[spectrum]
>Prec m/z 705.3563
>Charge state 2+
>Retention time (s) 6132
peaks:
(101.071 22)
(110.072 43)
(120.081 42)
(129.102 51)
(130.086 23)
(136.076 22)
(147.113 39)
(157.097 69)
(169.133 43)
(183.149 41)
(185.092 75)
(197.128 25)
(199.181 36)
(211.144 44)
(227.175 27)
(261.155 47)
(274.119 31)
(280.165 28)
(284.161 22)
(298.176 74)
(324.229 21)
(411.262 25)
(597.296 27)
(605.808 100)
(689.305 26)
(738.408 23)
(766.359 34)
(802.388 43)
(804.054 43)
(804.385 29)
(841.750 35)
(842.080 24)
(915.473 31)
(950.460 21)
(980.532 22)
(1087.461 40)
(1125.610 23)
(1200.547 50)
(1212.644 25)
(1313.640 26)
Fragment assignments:
y1+ +K 147.113
y6+ 738.408
y8+ +EI 980.532
y1-H2O+ 129.102
y1-NH3+ 130.086
a2+ 274.119
Imm-Q 101.071
Imm-Y 136.076
Peptide: DWQEIVSLYEK (probable)
PTMs: none | Elemental formula: C65H96N14O21 | Theoretical neutral mass: 1408.6874 Da | Precursor mass error: +7.5 ppm | From protein: CDK5 regulatory subunit-associated protein 3 (Cdk5rap3, Q99LM2) | Protein positions: 96-106 | Taxon: Mus musculus | Precursor neutral mass: 1408.698 Da

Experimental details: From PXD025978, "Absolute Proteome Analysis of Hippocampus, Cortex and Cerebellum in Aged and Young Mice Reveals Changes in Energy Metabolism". The biological source of the sample is Mus musculus. Sample details: strain: C57BL/10J; extract: SDS lysate, MED FASP LysC and trypsin digest. The sample was digested using trypsin. Instrument: Q Exactive HF (fragmentation by HCD).